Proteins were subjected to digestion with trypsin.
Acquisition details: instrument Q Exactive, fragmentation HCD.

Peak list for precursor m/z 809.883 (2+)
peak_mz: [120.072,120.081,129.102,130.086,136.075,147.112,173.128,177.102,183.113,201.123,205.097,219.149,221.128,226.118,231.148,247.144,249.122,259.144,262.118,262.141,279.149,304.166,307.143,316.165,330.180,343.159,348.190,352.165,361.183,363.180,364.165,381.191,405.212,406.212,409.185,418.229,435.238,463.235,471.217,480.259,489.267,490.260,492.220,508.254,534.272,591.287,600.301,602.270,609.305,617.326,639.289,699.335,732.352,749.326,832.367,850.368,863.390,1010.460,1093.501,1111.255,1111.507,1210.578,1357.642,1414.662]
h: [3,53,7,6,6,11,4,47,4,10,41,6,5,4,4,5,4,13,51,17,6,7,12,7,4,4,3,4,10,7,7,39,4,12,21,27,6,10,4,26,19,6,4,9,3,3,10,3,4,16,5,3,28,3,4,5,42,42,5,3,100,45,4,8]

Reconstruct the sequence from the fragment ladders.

Precursor m/z 809.883, charge 2+, neutral mass 1617.751 Da.

y ladder, read from the C-terminal end, beginning with water plus a proton (19.018):
y1 147.112: +128.094 = K
y2 262.141: +115.029 = D
y ion 418.229: +156.088 = possibly R, or G + V (order not shown)
y ion 489.267: +71.038 = A
y ion 617.326: +128.059 = Q
y ion 732.352: +115.026 = D
y ion 863.390: +131.038 = M
y ion 1010.460: +147.070 = F
y ion 1111.507: +101.047 = T
y ion 1210.578: +99.071 = V
y ion 1414.662: +204.084 = possibly F + G (order not shown)
Whole peptide (MH+) minus the last y ion: 204.10 = possibly F + G (order not shown)

Series: b; read from: N-terminus; start: a proton (1.007):
b2 205.097: +204.090 = possibly F + G (order not shown)
b3 262.118: +57.021 = G
b4 409.185: +147.067 = F
b5 508.254: +99.069 = V
b6 609.305: +101.051 = T

Partial sequence: [204.090 Da]GFVTFMDQA[156.088 Da]DK.

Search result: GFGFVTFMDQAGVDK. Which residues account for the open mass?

- GF: calculated 204.090, observed 204.090
- GV: calculated 156.090, observed 156.088
Calculated mass 1617.750 Da; observed 1617.751 Da.

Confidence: 99%
Fragment annotation: 120.081 [imm(F)] | 129.102 [y(1)-18] | 130.086 [y(1)-17] | 147.112 [y(1)] | 173.128 [internal VT-28] | 177.102 [a(2)] | 183.113 [internal VT-18] | 201.123 [internal VT] | 205.097 [b(2)] | 219.149 [internal FV-28] | 221.128 [internal TF-28] | 247.144 [internal FV] | 249.122 [internal TF] | 262.118 [b(3)] | 262.141 [y(2)] | 304.166 [internal GFV] | 330.180 [internal FVT-18] | 343.159 [internal AGVD] | 348.190 [internal FVT] | 352.165 [internal FGF] | 381.191 [a(4)] | 405.212 [internal GFVT] | 409.185 [b(4)] | 418.229 [y(4)] | 480.259 [a(5)] | 489.267 [y(5)] | 508.254 [b(5)] | 591.287 [b(6)-18] | 600.301 [y(6)-17] | 609.305 [b(6)] | 617.326 [y(6)] | 732.352 [y(7)] | 863.390 [y(8)] | 1010.460 [y(9)] | 1093.501 [y(10)-18] | 1111.507 [y(10)] | 1210.578 [y(11)] | 1414.662 [y(13)]